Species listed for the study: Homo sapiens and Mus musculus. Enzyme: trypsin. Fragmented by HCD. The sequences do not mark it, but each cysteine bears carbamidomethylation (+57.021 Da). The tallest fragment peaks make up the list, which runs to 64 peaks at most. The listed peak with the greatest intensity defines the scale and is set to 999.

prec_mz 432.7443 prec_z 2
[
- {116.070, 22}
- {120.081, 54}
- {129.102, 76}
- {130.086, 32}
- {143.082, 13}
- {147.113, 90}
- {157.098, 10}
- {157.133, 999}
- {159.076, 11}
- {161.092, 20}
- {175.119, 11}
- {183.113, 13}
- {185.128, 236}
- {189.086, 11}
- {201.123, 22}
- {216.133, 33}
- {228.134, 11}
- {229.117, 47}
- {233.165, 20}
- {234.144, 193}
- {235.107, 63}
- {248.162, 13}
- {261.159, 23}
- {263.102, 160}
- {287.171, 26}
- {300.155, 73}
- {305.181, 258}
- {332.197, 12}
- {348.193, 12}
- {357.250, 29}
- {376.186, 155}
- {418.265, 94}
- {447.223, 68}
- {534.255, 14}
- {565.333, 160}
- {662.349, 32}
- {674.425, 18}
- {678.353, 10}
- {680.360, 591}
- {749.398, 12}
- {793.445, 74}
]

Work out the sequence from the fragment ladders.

The precursor ion (m/z 432.7443, charge 2+) has a neutral mass of 863.474 Da.

Take water plus a proton (19.018) as the start and read the y series from the C-terminus:
y1 147.113: +128.095 = K
y2 234.144: +87.031 = S
y3 305.181: +71.037 = A
y4 418.265: +113.084 = L/I
y5 565.333: +147.068 = F
y6 680.360: +115.027 = D
y7 793.445: +113.085 = L/I
MH+ minus the last y ion: 71.04 = A

b series (read from the N-terminus; start 1.007, a proton):
b2 185.128: +184.121 = possibly A + L/I (order not shown)
b3 300.155: +115.027 = D
b4 447.223: +147.068 = F

The matching sequence is ALDFIASK, which has a calculated mass of 863.475 Da. These steps cannot tell L from I.

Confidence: very strong
Fragment annotation: 147.113: y1; 234.144: y2; 305.181: y3; 418.265: y4; 565.333: y5; 680.360: y6; 793.445: y7; 185.128: b2; 300.155: b3; 447.223: b4; 129.102: y1-H2O; 130.086: y1-NH3; 216.133: y2-H2O; 287.171: y3-H2O; 201.123: y4-NH3^2+; 662.349: y6-H2O; 157.133: a2; 159.076: internal AS; 229.117: internal LD; 233.165: internal FI-CO; 235.107: internal DF-CO; 261.159: internal FI; 263.102: internal DF; 332.197: internal FIA; 376.186: internal LDF; 120.081: immonium F